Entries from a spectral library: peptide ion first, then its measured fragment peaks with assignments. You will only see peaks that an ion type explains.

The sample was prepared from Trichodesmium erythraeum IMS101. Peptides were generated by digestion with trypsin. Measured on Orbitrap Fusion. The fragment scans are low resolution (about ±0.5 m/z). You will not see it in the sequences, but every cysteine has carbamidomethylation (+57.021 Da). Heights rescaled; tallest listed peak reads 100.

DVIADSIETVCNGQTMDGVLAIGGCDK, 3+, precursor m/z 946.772
215.1 (14) = b(2); 300.1 (22) = a(3); 328.1 (24) = b(3)
399.2 (15) = b(4); 422.2 (14) = y(3); 479.2 (26) = y(4)
514.3 (13) = b(5); 536.2 (100) = y(5); 537.2 (23) = y(5) iso1
583.2 (23) = b(6)-H2O; 601.3 (12) = b(6); 649.2 (42) = y(6)
696.3 (11) = b(7)-H2O; 720.2 (47) = y(7); 721.4 (19) = y(7) iso1
833.4 (73) = y(8); 834.4 (30) = y(8) iso1; 989.4 (22) = y(10)
1104.4 (19) = y(11); 1235.5 (11) = y(12); 1336.6 (11) = y(13)
1337.5 (11) = y(13) iso1
P(correct): 99%

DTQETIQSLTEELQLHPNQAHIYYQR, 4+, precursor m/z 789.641
457.2 (57) = b(4)-NH3; 629.4 (29) = y(4); 645.4 (36) = y(10)^2
670.3 (13) = b(6)-H2O; 742.4 (25) = y(5); 834.4 (13) = y(13)^2
879.5 (18) = y(6); 891.0 (16) = y(14)^2; 956.0 (19) = y(15)^2
1020.5 (28) = y(16)^2; 1071.0 (52) = y(17)^2; 1127.5 (18) = y(18)^2
1171.0 (37) = y(19)^2; 1289.6 (100) = y(10); 1290.6 (82) = y(10) iso1
1426.6 (23) = y(11); 1427.6 (19) = y(11) iso1
P(correct): 99%

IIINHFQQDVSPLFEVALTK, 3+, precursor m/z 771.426
199.1 (100) = a(2); 227.1 (42) = b(2); 248.1 (21) = y(2)
432.3 (34) = y(4); 509.2 (21) = y(9)^2; 531.3 (43) = y(5)
555.2 (16) = b(9)^2; 563.3 (19) = a(5); 591.3 (36) = b(5)
592.3 (18) = b(5) iso1; 660.3 (22) = y(6); 738.4 (23) = b(6)
744.5 (20) = b(13)-H2O^2; 788.3 (20) = y(14)^2; 807.4 (69) = y(7)
808.4 (29) = y(7) iso1; 866.4 (46) = b(7); 867.3 (24) = b(7) iso1
920.4 (23) = y(8); 977.5 (17) = b(8)-NH3; 994.5 (26) = b(8)
1017.5 (87) = y(9); 1018.6 (45) = y(9) iso1; 1104.6 (38) = y(10)
1105.6 (33) = y(10) iso1; 1109.5 (84) = b(9); 1110.5 (36) = b(9) iso1
1277.6 (19) = b(11)-H2O
P(correct): 99%

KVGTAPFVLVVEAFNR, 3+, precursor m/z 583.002
175.1 (21) = y(1); 229.1 (11) = b(5)^2; 289.0 (7) = y(2)
436.2 (31) = y(3); 437.3 (12) = y(3) iso1; 439.2 (8) = b(5)-H2O
457.2 (34) = b(5) or b(9)^2; 507.2 (78) = y(4); 508.3 (29) = y(4) iso1
554.3 (8) = b(6); 618.3 (10) = y(5)-H2O; 619.3 (13) = y(5)-NH3
636.3 (95) = y(5); 637.3 (46) = y(5) iso1; 701.4 (51) = b(7)
735.3 (100) = y(6); 783.4 (7) = b(8)-NH3; 800.4 (75) = b(8)
801.4 (50) = b(8) iso1; 834.4 (55) = y(7); 913.5 (36) = b(9)
947.5 (17) = y(8); 1012.6 (16) = b(10); 1013.6 (12) = b(10) iso1
P(correct): 99%

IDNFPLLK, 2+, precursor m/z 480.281
147.0 (29) = y(1); 201.1 (23) = a(2); 211.1 (33) = b(2)-H2O
229.1 (29) = b(2); 242.1 (12) = y(2)-H2O; 260.2 (57) = y(2)
343.1 (12) = b(3); 373.4 (14) = y(3); 470.3 (100) = y(4)
490.2 (18) = b(4); 570.2 (15) = b(5)-NH3; 587.3 (16) = b(5)
617.5 (25) = y(5); 731.4 (12) = y(6); 829.4 (23) = y(7)-NH3
830.4 (10) = y(7)-NH3 iso1; 846.4 (61) = y(7)
P(correct): 99%